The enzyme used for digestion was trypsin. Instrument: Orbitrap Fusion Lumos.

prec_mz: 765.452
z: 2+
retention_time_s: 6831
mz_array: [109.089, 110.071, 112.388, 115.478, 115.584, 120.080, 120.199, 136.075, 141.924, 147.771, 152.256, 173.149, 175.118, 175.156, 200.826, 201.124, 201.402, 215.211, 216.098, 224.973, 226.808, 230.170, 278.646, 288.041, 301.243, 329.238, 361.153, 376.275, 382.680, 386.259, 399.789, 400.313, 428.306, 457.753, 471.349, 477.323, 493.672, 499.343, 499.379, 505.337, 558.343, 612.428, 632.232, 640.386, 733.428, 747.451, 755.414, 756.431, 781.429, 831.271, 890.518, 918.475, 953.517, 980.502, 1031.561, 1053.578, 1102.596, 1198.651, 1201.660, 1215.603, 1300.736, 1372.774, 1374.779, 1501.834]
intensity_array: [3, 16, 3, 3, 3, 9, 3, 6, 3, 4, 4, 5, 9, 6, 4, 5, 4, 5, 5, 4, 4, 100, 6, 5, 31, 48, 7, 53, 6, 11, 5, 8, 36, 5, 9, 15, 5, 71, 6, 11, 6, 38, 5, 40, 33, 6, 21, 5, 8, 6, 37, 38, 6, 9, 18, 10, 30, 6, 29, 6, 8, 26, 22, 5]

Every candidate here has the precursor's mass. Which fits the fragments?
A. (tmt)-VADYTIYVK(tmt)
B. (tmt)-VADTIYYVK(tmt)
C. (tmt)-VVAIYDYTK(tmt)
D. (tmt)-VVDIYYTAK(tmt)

C

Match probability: 0.99
Peak annotations: y1 (376.275) | y2 (477.323) | y3 (640.386) | y4 (755.414) | y5 (918.475) | y6 (1031.561) | y7 (1102.596) | y8 (1201.660) | b1 (329.238) | b2 (428.306) | b3 (499.343) | b4 (612.428) | b6 (890.518) | b7 (1053.578) | a1 (301.243) | a2 (400.313) | a3 (471.349) | Imm-Y (136.075) | whole tag (230.170)